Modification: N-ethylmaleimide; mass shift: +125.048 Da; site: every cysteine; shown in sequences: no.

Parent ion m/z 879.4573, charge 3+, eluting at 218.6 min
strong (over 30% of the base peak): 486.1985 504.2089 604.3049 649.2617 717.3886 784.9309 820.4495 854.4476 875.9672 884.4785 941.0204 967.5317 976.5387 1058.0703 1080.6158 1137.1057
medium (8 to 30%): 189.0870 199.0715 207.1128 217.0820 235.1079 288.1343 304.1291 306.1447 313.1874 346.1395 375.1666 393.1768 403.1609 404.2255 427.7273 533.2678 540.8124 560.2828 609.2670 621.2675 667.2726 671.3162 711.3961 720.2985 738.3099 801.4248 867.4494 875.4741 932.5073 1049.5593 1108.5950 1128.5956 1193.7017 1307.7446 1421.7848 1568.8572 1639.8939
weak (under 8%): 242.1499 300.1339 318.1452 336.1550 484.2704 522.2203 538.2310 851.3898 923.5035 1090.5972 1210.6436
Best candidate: ESFGTYALQAFNNIIIHIAEQTR (near certain)
PTMs: none; Molecular formula: C119H182N32O36; Calculated mass: 2635.3395 Da; Error: +4.0 ppm; Share of listed intensity explained: 87%; Backbone bonds with an ion: 19 of 22; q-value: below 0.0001; Species: Drosophila melanogaster; Order not fixed by the main ion series: E1-S2, Q21-R23
Marked peaks: 404.23 y3; 533.27 y4; 604.30 y5; 717.39 y6; 854.45 y7; 427.73 y7++; 967.53 y8; 484.27 y8++; 1080.62 y9; 540.81 y9++; 1193.70 y10; 1307.74 y11; 1421.78 y12; 711.40 y12++; 1568.86 y13; 784.93 y13++; 1639.89 y14; 820.45 y14++; 884.48 y15++; 941.02 y16++; 976.54 y17++; 1058.07 y18++; 1108.60 y19++; 1137.11 y20++; 1210.64 y21++; 217.08 b2; 522.22 b5; 875.47 y15-H2O++; 875.97 y15-NH3++; 932.51 y16-NH3++; 1049.56 y18-NH3++; 1128.60 y20-NH3++; 199.07 b2-H2O; 346.14 b3-H2O; 403.16 b4-H2O; 504.21 b5-H2O; 667.27 b6-H2O; 738.31 b7-H2O; 851.39 b8-H2O; 189.09 a2; 336.16 a3; 207.11 internal SF-CO; 235.11 internal SF; 242.15 internal LQ; 288.13 internal FGT-H2O; 306.14 internal FGT; 313.19 internal ALQ; 393.18 internal SFGT

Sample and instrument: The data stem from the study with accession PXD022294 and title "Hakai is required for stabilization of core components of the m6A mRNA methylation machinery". The sample is from Drosophila melanogaster. The sample: strain: S2R+; material: cells; genotype: control knockdown (lacZ dsRNA). Digestion: trypsin. Run on Q Exactive Plus, fragmented with HCD.